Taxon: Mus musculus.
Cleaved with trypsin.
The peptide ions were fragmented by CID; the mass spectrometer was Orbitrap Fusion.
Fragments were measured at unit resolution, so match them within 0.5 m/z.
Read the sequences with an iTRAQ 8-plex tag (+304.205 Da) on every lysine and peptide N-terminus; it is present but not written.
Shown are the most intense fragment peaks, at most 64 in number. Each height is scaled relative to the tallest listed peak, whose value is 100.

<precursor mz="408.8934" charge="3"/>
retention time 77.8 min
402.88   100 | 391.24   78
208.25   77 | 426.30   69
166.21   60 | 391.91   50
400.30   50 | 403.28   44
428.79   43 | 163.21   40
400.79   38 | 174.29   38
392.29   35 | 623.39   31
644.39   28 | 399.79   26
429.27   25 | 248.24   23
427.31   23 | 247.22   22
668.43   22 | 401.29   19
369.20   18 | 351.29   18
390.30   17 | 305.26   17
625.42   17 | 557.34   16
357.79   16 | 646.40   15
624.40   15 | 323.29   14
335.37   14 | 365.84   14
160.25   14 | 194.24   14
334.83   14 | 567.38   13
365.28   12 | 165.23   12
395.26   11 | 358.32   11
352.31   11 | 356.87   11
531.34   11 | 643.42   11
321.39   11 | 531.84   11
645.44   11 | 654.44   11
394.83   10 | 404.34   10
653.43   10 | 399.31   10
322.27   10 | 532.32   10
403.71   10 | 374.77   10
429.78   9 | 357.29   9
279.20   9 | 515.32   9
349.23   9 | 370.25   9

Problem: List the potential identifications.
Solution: VYTMGPPR, probable, 95%

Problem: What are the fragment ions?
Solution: y5++ at 279.20 | y3 at 369.20 | b4-H2O++ at 391.24 | b4++ at 400.30 | precursor-H2O+++ at 403.28 | y4 at 426.30 | y4 isotope at 427.31 | b5++ at 428.79 | y5 at 557.34 | b2 at 567.38 | b3 at 668.43

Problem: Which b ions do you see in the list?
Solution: b2, b3, b4 and b5.

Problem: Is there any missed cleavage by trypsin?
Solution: It has none.

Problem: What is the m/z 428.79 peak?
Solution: m/z 428.79, ion b5++, the first 5 residues (VYTMG), charge 2+.

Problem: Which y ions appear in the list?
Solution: y3, y4 and y5.